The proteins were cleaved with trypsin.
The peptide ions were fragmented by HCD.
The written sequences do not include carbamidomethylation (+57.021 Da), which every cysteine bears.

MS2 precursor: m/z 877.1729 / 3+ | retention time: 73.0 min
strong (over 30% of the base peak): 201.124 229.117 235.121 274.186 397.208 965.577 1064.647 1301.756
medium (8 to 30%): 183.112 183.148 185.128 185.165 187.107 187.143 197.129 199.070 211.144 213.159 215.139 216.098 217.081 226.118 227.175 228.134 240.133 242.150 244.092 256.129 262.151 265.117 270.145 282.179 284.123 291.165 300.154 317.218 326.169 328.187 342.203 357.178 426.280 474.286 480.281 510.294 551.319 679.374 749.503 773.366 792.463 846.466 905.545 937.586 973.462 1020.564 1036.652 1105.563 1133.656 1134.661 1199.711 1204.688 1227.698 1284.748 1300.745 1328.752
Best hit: GVLRPIISEVYTPALDIIQAYGIK
Confidence: 99%
Modified residues: none
Elemental formula: C123H201N29O34
Monoisotopic mass: 2628.4891 Da
Precursor error: +3.0 ppm
Intensity explained: 47%
Bonds covered: 15 of 23
Measured neutral mass: 2628.497 Da
Annotated peaks: 270.145 (TPA internal), 282.179 (PAL internal), 300.154 (ALD internal), 317.218 (y3), 342.203 (LDI internal), 397.208 (PALD internal), 426.280 (b4), 474.286 (b9-H2O(2+)), 480.281 (y4), 510.294 (PALDI internal), 551.319 (y5), 679.374 (y6), 749.503 (b7), 792.463 (y7), 905.545 (y8), 937.586 (a9), 965.577 (b9), 1020.564 (y9), 1036.652 (a10), 1064.647 (b10), 1133.656 (y10), 1134.661 (y10 isotope), 1199.711 (a11), 1204.688 (y11), 1227.698 (b11), 1301.756 (y12), 1328.752 (b12)